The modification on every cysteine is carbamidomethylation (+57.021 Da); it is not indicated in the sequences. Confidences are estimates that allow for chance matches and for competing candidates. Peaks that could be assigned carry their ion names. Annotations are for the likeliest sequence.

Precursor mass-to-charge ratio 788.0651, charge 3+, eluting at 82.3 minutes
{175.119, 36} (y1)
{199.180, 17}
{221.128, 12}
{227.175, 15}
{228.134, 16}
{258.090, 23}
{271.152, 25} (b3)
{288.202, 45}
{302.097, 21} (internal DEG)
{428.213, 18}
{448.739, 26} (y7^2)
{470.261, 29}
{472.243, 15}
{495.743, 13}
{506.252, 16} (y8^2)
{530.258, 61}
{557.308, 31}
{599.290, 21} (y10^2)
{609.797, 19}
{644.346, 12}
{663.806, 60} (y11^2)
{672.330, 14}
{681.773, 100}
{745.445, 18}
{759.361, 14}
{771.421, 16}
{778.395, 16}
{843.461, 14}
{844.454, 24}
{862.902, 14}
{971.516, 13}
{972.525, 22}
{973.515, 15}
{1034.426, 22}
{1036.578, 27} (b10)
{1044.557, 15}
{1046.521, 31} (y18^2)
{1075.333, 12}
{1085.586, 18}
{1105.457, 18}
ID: GGRPVIEVIDEGEDRSAPFYR 90%
Mods: none
Formula: C103H160N30O34
Monoisotopic mass: 2361.1713 Da
Precursor mass error: +0.9 ppm
Explained intensity: 28%
Cleavages seen: 6 of 20
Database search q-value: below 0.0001
Source protein: Gelsolin-like domain-containing protein (NEMVEDRAFT_v1g177729, A7RGU9)
Organism: Nematostella vectensis
Residues the ladder does not order: G1-R3, P4-D10, G12-E13, R15-Y20

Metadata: Organism of origin: Nematostella vectensis. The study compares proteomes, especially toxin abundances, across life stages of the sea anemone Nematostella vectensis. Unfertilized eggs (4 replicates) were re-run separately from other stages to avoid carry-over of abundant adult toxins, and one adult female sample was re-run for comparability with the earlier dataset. Enzyme used for proteolysis: trypsin. Data were collected with HCD fragmentation on Q Exactive.